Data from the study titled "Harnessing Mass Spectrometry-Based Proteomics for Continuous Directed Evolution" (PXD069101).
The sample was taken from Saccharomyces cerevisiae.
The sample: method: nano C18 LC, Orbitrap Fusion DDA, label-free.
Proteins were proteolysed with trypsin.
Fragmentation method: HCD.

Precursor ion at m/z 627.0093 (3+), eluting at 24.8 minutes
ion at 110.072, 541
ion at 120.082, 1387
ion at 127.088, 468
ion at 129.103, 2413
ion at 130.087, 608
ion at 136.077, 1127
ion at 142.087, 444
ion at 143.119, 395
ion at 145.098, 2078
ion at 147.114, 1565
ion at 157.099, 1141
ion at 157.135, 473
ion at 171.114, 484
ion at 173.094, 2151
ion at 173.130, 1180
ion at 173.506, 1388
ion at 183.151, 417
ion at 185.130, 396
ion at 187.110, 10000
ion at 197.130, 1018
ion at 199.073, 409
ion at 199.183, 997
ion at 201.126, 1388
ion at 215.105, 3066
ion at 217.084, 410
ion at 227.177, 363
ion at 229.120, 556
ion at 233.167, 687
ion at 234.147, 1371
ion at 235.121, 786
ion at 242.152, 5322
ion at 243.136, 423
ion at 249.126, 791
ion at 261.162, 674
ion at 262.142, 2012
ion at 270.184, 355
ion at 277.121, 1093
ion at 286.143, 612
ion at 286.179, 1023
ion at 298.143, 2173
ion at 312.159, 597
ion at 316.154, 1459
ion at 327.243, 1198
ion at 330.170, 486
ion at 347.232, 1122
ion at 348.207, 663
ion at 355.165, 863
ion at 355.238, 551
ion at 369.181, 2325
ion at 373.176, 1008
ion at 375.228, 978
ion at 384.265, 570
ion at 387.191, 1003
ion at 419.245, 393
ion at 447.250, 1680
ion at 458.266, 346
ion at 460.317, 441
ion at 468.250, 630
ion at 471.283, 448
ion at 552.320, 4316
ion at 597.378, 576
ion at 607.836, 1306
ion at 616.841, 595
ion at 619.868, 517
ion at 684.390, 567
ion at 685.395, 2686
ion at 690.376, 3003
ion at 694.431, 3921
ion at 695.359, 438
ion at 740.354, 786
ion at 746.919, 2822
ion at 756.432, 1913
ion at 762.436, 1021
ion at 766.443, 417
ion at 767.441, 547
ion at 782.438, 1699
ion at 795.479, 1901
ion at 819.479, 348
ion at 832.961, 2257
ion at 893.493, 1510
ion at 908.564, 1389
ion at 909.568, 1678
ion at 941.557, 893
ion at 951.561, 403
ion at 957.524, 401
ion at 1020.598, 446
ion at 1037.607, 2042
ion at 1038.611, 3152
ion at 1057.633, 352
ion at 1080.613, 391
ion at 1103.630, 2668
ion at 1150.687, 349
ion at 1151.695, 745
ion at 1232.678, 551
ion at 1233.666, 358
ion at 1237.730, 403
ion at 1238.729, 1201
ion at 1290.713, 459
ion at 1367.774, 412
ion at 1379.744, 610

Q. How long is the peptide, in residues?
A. 17 amino acid residues.

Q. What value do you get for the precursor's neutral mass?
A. By the relation M = (m/z − 1.00728) × 3, M is 1878.006 Da.

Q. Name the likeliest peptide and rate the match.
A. DVTAIFEPLHAPNVIDK (confidence 99%)

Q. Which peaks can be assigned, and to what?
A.
| m/z | ion |
|---|---|
| 147.114 | y1 +K |
| 262.142 | y2 +D |
| 375.228 | y3 +I |
| 685.395 | y6 +PNV |
| 756.432 | y7 +A |
| 893.493 | y8 +H |
| 447.250 | y8^2 |
| 1103.630 | y10 +PL |
| 552.320 | y10^2 |
| 1232.678 | y11 +E |
| 616.841 | y11^2 |
| 1379.744 | y12 +F |
| 690.376 | y12^2 |
| 746.919 | y13^2 +I |
| 782.438 | y14^2 +A |
| 832.961 | y15^2 +T |
| 215.105 | b2 +DV |
| 316.154 | b3 +T |
| 387.191 | b4 +A |
| 129.103 | y1-18 |
| 130.087 | y1-17 |
| 607.836 | y11-18^2 |
| 298.143 | b3-18 |
| 369.181 | b4-18 |
| 187.110 | a2 |
| 145.098 | internal TA-28 |
| 157.135 | internal AI-28 |
| 173.094 | internal TA |
| 173.130 | internal VT-28 |
| 185.130 | internal AI |
| 201.126 | internal VT |
| 229.120 | internal ID |
| 233.167 | internal IF-28 |
| 249.126 | internal FE-28 |
| 261.162 | internal IF |
| 277.121 | internal FE |
| 286.179 | internal TAI |
| 348.207 | internal PLH |
| 419.245 | internal PLHA |
| 110.072 | H immonium |
| 120.082 | F immonium |

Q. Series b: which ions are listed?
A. b2, b3 and b4.

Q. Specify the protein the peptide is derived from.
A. L-lactate dehydrogenase (cytochrome) (CYB2, P00175), residues 137 to 153.

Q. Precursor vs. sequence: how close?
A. The deviation from the calculated m/z of 627.0035 is +9.2 ppm.